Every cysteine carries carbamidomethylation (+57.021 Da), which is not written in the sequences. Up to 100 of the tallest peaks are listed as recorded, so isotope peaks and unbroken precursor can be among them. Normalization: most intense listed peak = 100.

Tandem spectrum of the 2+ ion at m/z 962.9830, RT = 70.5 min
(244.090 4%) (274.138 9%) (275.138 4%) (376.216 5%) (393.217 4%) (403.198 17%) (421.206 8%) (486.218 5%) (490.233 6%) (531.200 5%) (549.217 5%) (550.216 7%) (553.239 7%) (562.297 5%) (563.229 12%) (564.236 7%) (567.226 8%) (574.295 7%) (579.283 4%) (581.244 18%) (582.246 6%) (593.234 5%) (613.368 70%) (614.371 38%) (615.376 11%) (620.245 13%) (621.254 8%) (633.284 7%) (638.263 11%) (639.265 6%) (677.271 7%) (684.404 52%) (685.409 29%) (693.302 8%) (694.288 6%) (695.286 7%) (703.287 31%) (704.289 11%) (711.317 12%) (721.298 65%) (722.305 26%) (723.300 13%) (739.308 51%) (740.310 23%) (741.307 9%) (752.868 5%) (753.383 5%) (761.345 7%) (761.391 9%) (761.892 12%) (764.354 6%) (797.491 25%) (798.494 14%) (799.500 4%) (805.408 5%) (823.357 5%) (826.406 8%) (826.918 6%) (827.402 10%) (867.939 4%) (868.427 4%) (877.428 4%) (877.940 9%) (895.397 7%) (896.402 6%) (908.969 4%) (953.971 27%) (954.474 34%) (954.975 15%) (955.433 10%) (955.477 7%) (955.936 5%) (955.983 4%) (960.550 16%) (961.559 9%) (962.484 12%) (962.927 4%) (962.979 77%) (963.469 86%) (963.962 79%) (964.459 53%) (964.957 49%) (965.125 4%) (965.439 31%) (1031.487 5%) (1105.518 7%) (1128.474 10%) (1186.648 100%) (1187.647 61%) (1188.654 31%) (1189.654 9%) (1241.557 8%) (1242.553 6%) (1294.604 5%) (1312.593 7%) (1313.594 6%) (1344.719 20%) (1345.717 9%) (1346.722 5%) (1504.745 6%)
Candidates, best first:
#1 TATFCGTPEYLAPEVLR (0.99)
Molecular formula: C86H133N21O27S
Calculated mass: 1923.9400 Da
Precursor error: +5.9 ppm
Intensity explained: 63%
Backbone bonds with an ion: 9 of 16
Stretches of unproven order: T1-T3, P8-E9, P13-R17
Assignments:
613.37,y5+
684.40,y6+
797.49,y7+
960.55,y8+
1186.65,y10+
1344.72,y12+
1504.75,y13+
752.87,y13++
826.41,y14++
274.14,b3+
421.21,b4+
581.24,b5+
638.26,b6+
739.31,b7+
1128.47,b10+
1241.56,b11+
1312.59,b12+
867.94,y15-H2O++
868.43,y15-NH3++
403.20,b4-H2O+
563.23,b5-H2O+
620.25,b6-H2O+
721.30,b7-H2O+
393.22,a4+
711.32,a7+
953.97,precursor-H2O++
962.98,precursor++
564.24,b5-H2O+ 13C
582.25,b5+ 13C
614.37,y5+ 13C
615.38,y5+ 13C2
621.25,b6-H2O+ 13C
639.27,b6+ 13C
685.41,y6+ 13C
722.31,b7-H2O+ 13C
740.31,b7+ 13C
741.31,b7+ 13C2
798.49,y7+ 13C
799.50,y7+ 13C2
954.47,precursor-H2O++ 13C
954.98,precursor-H2O++ 13C2
955.48,precursor-H2O++ 13C3
961.56,y8+ 13C
1187.65,y10+ 13C
1188.65,y10+ 13C2
1189.65,y10+ 13C3
1242.55,b11+ 13C
1313.59,b12+ 13C
1345.72,y12+ 13C
1346.72,y12+ 13C2

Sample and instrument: The sample is from Adineta vaga. Sample details: material: whole animal soluble protein extract. Digestion of the proteins employed trypsin. Data were collected on timsTOF Pro.